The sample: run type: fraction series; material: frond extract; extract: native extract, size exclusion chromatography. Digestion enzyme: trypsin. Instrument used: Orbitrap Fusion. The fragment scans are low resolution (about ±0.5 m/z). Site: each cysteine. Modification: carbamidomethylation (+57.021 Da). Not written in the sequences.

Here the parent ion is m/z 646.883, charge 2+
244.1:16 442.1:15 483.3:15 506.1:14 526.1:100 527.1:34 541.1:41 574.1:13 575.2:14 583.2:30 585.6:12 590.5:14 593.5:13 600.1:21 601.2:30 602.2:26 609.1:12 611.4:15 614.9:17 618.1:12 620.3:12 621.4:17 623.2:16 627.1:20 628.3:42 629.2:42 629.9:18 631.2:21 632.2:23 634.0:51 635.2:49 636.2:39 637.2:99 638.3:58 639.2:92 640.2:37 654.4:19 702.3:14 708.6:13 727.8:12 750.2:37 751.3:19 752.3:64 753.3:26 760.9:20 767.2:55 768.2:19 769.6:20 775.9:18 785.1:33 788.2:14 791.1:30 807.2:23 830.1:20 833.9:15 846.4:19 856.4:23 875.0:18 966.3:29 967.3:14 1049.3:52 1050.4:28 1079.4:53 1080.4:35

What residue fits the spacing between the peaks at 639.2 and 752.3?
The observed gap, 113.1, agrees with the residue mass of leucine or isoleucine (L/I), 113.1.

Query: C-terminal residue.
The residue is lysine (K).

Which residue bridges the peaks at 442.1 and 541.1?
The interval measures 99.0 and matches valine (V), residue mass 99.1.

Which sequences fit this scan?
NVLDVLLPNAPK
How sure: 0.99
Alternative assignments: none close

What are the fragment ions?
244.1 → y2
526.1 → y5
639.2 → y6
752.3 → y7
966.3 → y9
1079.4 → y10
442.1 → b4
541.1 → b5
767.2 → b7
1049.3 → b10
750.2 → b7-NH3
527.1 → y5 isotope
640.2 → y6 isotope
751.3 → b7-NH3 isotope
753.3 → y7 isotope
768.2 → b7 isotope
967.3 → y9 isotope
1050.4 → b10 isotope
1080.4 → y10 isotope

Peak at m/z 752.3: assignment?
Ion y7 is the peak at m/z 752.3: the last 7 residues (LLPNAPK), charge 1+.

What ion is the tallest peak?
m/z 526.1 is labelled y5, which refers to the last 5 residues (PNAPK), charge 1+.